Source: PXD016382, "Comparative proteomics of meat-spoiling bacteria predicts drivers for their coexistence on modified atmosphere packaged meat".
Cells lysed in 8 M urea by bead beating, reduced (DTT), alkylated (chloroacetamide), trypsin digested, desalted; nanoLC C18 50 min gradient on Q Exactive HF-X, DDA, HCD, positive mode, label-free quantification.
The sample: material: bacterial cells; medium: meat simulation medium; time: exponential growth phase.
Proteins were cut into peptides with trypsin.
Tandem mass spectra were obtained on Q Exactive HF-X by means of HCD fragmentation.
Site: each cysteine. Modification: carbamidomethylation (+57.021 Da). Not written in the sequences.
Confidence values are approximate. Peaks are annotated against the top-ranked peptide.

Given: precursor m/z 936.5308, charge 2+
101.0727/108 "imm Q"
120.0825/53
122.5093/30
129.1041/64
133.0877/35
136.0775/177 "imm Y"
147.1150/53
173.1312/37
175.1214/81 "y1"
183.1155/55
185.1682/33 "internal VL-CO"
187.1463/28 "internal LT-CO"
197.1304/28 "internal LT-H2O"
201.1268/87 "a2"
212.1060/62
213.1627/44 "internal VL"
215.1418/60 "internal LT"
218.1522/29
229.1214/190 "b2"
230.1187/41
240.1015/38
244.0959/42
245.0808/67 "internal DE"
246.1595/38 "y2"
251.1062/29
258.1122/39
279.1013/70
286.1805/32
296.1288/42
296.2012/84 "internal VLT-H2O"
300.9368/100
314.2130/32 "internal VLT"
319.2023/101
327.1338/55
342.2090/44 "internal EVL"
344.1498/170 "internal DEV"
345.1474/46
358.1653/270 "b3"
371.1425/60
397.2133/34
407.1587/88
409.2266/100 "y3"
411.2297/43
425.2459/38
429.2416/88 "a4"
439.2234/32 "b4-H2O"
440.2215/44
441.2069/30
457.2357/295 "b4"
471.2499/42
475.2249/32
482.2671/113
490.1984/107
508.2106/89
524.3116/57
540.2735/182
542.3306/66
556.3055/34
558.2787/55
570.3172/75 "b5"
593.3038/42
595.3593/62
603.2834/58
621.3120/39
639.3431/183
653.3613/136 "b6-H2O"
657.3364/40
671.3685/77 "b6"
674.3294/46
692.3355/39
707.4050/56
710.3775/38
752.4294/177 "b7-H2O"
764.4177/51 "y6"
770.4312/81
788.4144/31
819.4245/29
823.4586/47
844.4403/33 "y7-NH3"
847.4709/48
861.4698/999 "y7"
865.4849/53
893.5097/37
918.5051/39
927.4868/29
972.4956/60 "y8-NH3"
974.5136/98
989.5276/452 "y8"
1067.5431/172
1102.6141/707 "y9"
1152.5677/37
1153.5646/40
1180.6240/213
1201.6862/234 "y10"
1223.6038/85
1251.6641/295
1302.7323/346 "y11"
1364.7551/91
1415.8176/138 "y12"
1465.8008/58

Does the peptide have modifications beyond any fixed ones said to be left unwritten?
No modification to report.

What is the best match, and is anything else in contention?
LDEVLTVLQPQNIYAR
Assignment confidence: 0.99

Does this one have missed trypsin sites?
Zero missed sites.

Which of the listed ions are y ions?
y1, y2, y3, y6, y7, y8, y9, y10, y11 and y12.

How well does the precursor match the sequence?
By calculation the m/z is 936.5149, which means an error of +17.0 ppm.

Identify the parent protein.
Single-stranded-DNA-specific exonuclease RecJ (recJ, A0A291KE20, Brochothrix thermosphacta), residues 640 to 655.